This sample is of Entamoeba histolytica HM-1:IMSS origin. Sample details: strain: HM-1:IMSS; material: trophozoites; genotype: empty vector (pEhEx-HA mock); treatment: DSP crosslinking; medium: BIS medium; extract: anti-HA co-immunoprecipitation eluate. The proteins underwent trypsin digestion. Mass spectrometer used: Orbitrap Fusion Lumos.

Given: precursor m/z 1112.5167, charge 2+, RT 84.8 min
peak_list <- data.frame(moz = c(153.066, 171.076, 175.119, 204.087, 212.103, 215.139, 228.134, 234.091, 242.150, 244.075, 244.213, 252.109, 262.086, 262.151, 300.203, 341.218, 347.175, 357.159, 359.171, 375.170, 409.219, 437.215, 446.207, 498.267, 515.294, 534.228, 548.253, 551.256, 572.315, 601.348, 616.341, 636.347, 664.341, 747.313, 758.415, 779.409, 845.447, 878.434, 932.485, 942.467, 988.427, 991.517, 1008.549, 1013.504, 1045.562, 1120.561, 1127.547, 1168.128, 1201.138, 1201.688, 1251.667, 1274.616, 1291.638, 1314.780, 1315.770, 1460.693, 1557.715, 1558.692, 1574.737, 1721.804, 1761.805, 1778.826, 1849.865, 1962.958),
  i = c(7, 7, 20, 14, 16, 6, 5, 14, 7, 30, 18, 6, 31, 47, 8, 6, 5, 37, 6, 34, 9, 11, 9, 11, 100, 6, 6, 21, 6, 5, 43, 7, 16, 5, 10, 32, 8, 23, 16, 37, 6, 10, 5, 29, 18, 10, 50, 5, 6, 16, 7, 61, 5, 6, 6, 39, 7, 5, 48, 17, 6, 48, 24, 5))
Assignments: 175.119 y1; 262.151 y2; 515.294 y5; 616.341 y6; 779.409 y7; 942.467 y8; 1013.504 y9; 1127.547 y10; 1274.616 y11; 1460.693 y12; 1574.737 y13; 1721.804 y14; 1778.826 y15; 1849.865 y16; 1962.958 y17; 262.086 b2; 375.170 b3; 446.207 b4; 498.267 y5-NH3; 1557.715 y13-NH3; 1761.805 y15-NH3; 244.075 b2-H2O; 357.159 b3-H2O; 747.313 b7-NH3; 234.091 a2; 347.175 a3; 215.139 TL internal; 242.150 LAG internal
First choice: C(+57.02)TLAGFNWFNAYYTPGVSR
Est. probability: 99%
Precursor error: -0.9 ppm
Explained intensity: 70%
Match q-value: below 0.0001